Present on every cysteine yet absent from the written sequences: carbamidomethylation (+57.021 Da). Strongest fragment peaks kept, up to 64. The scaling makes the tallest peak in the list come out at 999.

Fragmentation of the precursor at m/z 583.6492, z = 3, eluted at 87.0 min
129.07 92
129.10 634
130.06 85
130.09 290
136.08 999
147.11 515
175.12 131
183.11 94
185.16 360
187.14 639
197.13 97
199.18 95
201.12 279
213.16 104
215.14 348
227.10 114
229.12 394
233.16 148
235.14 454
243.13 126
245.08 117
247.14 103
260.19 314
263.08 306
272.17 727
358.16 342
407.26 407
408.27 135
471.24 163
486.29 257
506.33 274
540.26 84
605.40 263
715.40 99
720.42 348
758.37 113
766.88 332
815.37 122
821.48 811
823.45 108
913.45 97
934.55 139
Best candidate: LDELSQELTDVVFLK, probability 99%
Elemental formula: C79H129N17O27; Theoretical neutral mass: 1747.9244 Da; Error: +0.8 ppm; Matched intensity: 58%; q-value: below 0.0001; Precursor neutral mass: 1747.926 Da; Stretches of unproven order: L1-D2, S5-E7
Annotated peaks: y7 821.48; int LT-CO 187.14; y1-H2O 129.10; y1 147.11; y3 407.26; b2 229.12; int LT 215.14; y6 720.42; b3 358.16; y2 260.19; y1-NH3 130.09; a2 201.12; y4 506.33; y5 605.40; b4 471.24; y8 934.55; int EL 243.13; b7 815.37; int DE 245.08; int VF 247.14; int LT-H2O 197.13; b5-H2O 540.26

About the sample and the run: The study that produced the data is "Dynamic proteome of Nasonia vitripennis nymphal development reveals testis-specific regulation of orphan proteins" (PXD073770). Material from Nasonia vitripennis was analysed. Cleaved with trypsin. The experiment used Q Exactive HF as its mass spectrometer.